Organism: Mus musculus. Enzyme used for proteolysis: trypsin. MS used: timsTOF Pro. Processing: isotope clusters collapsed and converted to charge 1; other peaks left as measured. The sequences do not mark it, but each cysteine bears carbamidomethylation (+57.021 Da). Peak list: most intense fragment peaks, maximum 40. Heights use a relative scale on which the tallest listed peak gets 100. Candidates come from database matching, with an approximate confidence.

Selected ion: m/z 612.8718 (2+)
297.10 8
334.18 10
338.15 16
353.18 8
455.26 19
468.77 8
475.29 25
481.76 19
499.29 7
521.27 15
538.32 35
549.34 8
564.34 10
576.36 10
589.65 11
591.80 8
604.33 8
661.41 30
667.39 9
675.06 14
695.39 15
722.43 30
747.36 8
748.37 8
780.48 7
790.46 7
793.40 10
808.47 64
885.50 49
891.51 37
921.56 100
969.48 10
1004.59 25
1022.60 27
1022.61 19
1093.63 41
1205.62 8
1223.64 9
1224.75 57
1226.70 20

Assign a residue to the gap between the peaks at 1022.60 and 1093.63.
For a gap of 71.03, the match is alanine (A), with residue mass 71.04.

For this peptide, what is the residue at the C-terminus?
That is leucine or isoleucine (L/I).

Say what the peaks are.
921.56 -> b7; 808.47 -> b6; 1093.63 -> b9; 538.32 -> b9-H2O^2; 661.41 -> b5; 1022.60 -> b8; 1004.59 -> b8-H2O; 475.29 -> int. K[hydroxyisobutyryl]FI; 695.39 -> int. PVHK[hydroxyisobutyryl]F; 564.34 -> y5; 499.29 -> y8-NH3^2; 780.48 -> a6; 790.46 -> b6-H2O

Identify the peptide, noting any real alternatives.
IPVHK[hydroxyisobutyryl]FITAL, 0.90

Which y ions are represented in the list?
y5.

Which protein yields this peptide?
Glutaminase kidney isoform, mitochondrial (Gls, D3Z7P3), residues 159 to 168.

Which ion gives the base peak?
The peak at m/z 921.56 is the ion b7, which here means the first 7 residues (IPVHKFI), charge 1+.

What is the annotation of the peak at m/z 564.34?
The ion at m/z 564.34 is y5, corresponding to the last 5 residues (FITAL), charge 1+.